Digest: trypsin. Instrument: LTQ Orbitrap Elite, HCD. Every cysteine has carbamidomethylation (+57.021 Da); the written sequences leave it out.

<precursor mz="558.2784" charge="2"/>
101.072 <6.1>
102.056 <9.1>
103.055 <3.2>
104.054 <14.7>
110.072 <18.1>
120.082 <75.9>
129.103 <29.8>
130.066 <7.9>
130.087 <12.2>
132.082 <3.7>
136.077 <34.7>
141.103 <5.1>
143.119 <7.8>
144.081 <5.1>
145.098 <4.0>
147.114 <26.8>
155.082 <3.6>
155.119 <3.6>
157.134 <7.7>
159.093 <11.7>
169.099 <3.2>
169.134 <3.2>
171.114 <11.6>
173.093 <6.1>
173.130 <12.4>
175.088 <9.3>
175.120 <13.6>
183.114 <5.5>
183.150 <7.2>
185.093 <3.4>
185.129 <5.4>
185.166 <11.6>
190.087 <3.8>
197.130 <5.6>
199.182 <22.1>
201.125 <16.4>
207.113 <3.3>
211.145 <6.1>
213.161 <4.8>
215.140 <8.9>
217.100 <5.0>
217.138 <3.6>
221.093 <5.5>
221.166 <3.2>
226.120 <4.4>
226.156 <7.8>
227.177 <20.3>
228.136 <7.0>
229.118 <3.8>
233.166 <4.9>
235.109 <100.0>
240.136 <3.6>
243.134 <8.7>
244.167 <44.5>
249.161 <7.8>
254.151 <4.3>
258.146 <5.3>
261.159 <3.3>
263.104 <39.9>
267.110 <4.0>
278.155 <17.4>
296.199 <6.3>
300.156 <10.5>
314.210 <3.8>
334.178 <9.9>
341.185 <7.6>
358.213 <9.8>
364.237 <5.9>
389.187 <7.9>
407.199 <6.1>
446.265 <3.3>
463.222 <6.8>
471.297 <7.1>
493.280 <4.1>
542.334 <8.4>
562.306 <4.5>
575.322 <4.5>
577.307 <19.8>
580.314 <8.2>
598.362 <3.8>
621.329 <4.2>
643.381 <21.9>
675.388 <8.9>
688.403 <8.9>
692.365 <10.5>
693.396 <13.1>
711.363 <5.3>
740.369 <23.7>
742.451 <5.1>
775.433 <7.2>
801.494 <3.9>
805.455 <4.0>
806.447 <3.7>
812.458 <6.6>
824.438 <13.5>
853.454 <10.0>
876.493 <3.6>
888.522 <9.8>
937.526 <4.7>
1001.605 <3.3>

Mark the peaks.
147.114 y1 +K | 278.155 y2 +M | 407.199 y3 +E | 577.307 y5 +GL | 740.369 y6 +Y | 853.454 y7 +L | 263.104 b2 +DF | 129.103 y1-H2O | 130.087 y1-NH3 | 389.187 y3-H2O | 235.109 a2 | 300.156 int(GLE) | 334.178 int(LYG) | 463.222 int(YGLE) | 102.056 imm(E) | 104.054 imm(M) | 120.082 imm(F) | 136.077 imm(Y)

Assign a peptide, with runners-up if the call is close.
DFLYGLEMK - 99%

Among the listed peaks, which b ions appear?
b2.

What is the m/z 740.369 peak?
The identity of the m/z 740.369 peak is y6: the last 6 residues (YGLEMK), charge 1+.

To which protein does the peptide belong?
Signal recognition particle subunit SRP68 (CAALFM_C306970WA, Q5ADN7), residues 78 to 86.